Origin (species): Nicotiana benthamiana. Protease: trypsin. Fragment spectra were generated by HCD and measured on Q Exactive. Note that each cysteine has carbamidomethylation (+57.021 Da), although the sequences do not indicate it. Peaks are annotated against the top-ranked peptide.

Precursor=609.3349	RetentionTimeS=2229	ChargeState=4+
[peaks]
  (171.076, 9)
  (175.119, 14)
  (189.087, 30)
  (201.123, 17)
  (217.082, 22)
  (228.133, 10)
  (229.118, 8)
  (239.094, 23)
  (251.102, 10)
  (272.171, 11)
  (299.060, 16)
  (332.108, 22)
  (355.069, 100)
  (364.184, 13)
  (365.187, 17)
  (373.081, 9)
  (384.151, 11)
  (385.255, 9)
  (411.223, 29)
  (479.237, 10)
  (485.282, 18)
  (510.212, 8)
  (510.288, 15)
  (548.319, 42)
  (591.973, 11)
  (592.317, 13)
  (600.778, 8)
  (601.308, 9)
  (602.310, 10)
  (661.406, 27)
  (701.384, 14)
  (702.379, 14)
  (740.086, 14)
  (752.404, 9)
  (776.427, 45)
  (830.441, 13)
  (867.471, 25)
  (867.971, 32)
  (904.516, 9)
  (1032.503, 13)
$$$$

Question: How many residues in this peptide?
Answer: The peptide has 21 residues.

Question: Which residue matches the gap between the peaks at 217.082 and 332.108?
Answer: The spacing comes out at 115.026. That corresponds to aspartate (D), residue mass 115.027.

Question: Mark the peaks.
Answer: y1 = 175.119 | a2 = 189.087 | b2 = 217.082 | y2 = 272.171 | b3 = 332.108 | y3 = 385.255 | y4 = 548.319 | b16^3+ = 591.973 | y5 = 661.406 | b6 = 701.384 | y19^3+ = 740.086 | y6 = 776.427 | y15^2+ = 867.471 | y15^2+ 13C = 867.971 | y7 = 904.516

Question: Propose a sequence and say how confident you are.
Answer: SEDLKKPFGQFGPVKDIYLPR (99%)

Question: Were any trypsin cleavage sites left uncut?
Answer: 2, namely after K5 and K15.

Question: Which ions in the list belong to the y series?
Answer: y1, y2, y3, y4, y5, y6, y7, y15 and y19.

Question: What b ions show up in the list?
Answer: b2, b3, b6 and b16.